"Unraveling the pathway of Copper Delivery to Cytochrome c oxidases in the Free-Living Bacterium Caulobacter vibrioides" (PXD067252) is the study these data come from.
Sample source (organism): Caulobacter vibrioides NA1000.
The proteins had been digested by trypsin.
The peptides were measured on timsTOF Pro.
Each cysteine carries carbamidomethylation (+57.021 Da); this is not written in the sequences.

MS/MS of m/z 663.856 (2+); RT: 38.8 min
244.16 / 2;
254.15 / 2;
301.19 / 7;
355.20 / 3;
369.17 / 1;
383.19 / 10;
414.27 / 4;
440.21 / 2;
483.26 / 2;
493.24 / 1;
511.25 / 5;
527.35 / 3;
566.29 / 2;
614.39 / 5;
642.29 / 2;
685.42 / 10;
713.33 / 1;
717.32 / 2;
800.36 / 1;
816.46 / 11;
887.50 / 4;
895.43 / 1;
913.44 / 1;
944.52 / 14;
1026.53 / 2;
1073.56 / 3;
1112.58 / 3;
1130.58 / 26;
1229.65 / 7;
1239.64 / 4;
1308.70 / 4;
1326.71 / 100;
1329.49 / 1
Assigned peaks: 244.16 y2, 301.19 y3, 414.27 y4, 527.35 y5, 614.39 y6, 685.42 y7, 816.46 y8, 887.50 y9, 944.52 y10, 1073.56 y11, 1130.58 y12, 1229.65 y13, 254.15 b3, 383.19 b4, 440.21 b5, 511.25 b6, 642.29 b7, 713.33 b8, 800.36 b9, 913.44 b10, 1026.53 b11, 1112.58 y12-H2O, 493.24 b6-H2O, 895.43 b10-H2O, 355.20 a4, 483.26 a6, 1326.71 prec
Peptide: PVGEGAMASLIGPK
Estimated confidence: very high, 99%
Competing matches: none close
Calculated mass: 1325.7013 Da; Cleavages seen: 12 of 13; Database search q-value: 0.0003; Organism: Caulobacter vibrioides; Observed mass: 1325.697 Da; Order not fixed by the main ion series: P13-K14